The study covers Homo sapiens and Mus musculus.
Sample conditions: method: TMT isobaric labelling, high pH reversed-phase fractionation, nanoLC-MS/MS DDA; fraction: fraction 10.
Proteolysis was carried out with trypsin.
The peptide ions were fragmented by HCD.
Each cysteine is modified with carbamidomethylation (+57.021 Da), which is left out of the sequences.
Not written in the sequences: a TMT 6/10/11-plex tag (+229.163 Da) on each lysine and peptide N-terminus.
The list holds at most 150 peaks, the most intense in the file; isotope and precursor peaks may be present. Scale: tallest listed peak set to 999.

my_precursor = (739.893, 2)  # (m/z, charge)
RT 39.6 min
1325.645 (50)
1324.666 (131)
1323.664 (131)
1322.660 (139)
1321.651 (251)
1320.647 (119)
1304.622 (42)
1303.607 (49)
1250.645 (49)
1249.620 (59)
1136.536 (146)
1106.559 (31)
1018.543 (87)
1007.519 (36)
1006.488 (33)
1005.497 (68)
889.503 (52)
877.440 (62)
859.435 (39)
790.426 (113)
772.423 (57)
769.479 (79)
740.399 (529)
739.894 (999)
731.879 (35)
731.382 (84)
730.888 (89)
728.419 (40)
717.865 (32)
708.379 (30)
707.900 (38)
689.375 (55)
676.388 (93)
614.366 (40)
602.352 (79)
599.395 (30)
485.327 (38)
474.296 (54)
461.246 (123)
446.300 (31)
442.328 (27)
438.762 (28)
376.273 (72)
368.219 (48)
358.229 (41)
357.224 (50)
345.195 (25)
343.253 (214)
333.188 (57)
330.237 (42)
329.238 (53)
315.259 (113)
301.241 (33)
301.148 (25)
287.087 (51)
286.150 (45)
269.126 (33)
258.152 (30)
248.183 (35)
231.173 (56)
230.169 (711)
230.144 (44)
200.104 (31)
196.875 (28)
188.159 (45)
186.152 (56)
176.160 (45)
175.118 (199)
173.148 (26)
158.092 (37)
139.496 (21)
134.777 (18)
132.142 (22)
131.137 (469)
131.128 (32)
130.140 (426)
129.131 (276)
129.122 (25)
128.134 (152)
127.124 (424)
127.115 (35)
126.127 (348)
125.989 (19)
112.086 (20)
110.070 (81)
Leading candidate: LMQSTVESAQR
Probability correct: 99%
Mods: only the fixed ones
Formula: C58[13C]4H108N17[15N]O21S
From protein: C-1-tetrahydrofolate synthase, cytoplasmic (Mthfd1, Q922D8)
Protein positions: 283-293
Measured neutral mass: 1477.771 Da
Termini: one end was not made by the enzyme
Peak assignments: [(175.118, "y1"), (461.246, "y4"), (877.440, "y8"), (1005.497, "y9"), (1136.536, "y10"), (343.253, "b1"), (474.296, "b2"), (602.352, "b3"), (689.375, "b4"), (790.426, "b5"), (889.503, "b6"), (1018.543, "b7"), (158.092, "y1-NH3"), (286.150, "y2-NH3"), (859.435, "y8-H2O"), (772.423, "b5-H2O"), (315.259, "a1"), (446.300, "a2"), (730.888, "p-H2O^2"), (739.894, "p^2"), (112.086, "imm(R-NH3)"), (230.169, "cleaved tag"), (126.127, "reporter ion"), (127.124, "reporter ion"), (128.134, "reporter ion"), (129.131, "reporter ion"), (130.140, "reporter ion"), (131.137, "reporter ion"), (132.142, "reporter ion+i"), (231.173, "cleaved tag+i"), (740.399, "p^2+i")]